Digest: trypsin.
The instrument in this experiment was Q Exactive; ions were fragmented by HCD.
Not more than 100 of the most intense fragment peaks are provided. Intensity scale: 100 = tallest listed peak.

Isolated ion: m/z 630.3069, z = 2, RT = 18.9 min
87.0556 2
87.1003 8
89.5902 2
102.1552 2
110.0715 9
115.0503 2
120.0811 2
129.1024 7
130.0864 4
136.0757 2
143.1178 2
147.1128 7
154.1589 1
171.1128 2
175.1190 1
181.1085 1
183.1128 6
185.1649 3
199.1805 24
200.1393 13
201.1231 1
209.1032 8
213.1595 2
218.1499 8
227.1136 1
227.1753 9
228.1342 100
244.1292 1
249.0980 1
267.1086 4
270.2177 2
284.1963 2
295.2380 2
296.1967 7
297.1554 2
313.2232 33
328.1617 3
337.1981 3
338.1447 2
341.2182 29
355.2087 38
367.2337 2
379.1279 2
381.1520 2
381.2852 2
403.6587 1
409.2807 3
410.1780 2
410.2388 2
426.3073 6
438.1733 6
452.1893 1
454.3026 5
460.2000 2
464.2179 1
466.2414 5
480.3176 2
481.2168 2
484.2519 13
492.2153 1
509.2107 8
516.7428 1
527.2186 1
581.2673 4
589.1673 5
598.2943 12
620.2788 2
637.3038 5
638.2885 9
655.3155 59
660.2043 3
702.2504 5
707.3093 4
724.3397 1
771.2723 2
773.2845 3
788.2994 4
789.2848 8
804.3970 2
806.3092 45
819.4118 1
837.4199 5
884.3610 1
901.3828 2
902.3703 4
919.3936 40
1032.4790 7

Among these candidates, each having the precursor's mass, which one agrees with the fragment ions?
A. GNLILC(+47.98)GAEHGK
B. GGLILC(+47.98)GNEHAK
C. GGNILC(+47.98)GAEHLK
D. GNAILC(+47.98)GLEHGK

B fits best.

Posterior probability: 0.90
Fragment assignments:
a(2) 87.0556
immonium H 110.0715
b(2) 115.0503
y(1)-H2O 129.1024
y(1)-NH3 130.0864
int GL-CO 143.1178
y(1) 147.1128
int GL 171.1128
int HA-CO 181.1085
int LI-CO 199.1805
a(3) 200.1393
y(2)-NH3 201.1231
int HA 209.1032
y(2) 218.1499
int LI 227.1753
b(3) 228.1342
int EH-H2O 249.0980
int EH 267.1086
int GLI 284.1963
a(4) 313.2232
y(6)^2 328.1617
y(3)-H2O 337.1981
int EHA 338.1447
b(4) 341.2182
y(3) 355.2087
int NEH 381.1520
y(7)^2 403.6587
a(5) 426.3073
int GNEH 438.1733
int NEHA 452.1893
b(5) 454.3026
y(8)^2 460.2000
y(4)-H2O 466.2414
y(4) 484.2519
y(9)^2 516.7428
y(5)-NH3 581.2673
y(5) 598.2943
y(6)-H2O 637.3038
y(6)-NH3 638.2885
y(6) 655.3155
y(7)-H2O 788.2994
y(7)-NH3 789.2848
y(7) 806.3092
y(8)-H2O 901.3828
y(8)-NH3 902.3703
y(8) 919.3936
y(9) 1032.4790